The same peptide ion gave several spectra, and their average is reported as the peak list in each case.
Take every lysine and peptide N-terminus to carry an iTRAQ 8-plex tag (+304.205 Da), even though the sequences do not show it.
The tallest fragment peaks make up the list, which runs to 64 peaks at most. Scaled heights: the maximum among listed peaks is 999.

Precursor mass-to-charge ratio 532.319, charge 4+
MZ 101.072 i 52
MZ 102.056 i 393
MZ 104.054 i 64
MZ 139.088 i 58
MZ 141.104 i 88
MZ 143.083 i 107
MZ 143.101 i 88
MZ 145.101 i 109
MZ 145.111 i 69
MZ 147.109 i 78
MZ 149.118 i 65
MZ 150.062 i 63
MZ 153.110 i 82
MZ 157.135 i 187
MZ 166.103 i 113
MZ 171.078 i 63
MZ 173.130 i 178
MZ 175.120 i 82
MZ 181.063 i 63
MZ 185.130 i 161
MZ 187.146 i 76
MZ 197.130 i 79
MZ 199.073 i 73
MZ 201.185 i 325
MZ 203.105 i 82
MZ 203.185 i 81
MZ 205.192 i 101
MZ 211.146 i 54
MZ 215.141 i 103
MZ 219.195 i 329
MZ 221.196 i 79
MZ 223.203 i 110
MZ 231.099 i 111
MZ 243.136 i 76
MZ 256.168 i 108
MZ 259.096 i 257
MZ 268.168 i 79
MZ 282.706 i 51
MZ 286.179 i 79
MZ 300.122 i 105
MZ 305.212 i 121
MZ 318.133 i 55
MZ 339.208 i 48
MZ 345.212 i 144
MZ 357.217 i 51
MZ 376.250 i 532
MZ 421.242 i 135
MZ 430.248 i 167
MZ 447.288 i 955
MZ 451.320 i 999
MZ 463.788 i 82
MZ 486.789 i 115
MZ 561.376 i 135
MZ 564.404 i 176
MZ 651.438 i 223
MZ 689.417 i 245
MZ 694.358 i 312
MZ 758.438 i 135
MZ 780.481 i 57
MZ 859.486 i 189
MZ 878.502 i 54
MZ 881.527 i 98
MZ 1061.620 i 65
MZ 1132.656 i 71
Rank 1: AALESTLAAITESLK, probability 0.99
Elemental formula: C80[13C]14H164N22[15N]2O30; Calculated monoisotopic mass: 2125.2456 Da; Share of listed intensity explained: 49%
Ions assigned: 451.320 -> y1; 564.404 -> y2; 282.706 -> y2^2; 651.438 -> y3; 780.481 -> y4; 881.527 -> y5; 376.250 -> b1; 447.288 -> b2; 689.417 -> b4; 1061.620 -> b8; 1132.656 -> b9; 758.438 -> b5-H2O; 859.486 -> b6-H2O; 256.168 -> internal-LAA; 268.168 -> internal-TLA-H2O; 286.179 -> internal-TLA; 300.122 -> internal-EST-H2O; 318.133 -> internal-EST; 357.217 -> internal-TLAA; 102.056 -> immonium E; 305.212 -> whole tag

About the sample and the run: Taxonomy: Escherichia coli. The peptide ions were fragmented by HCD.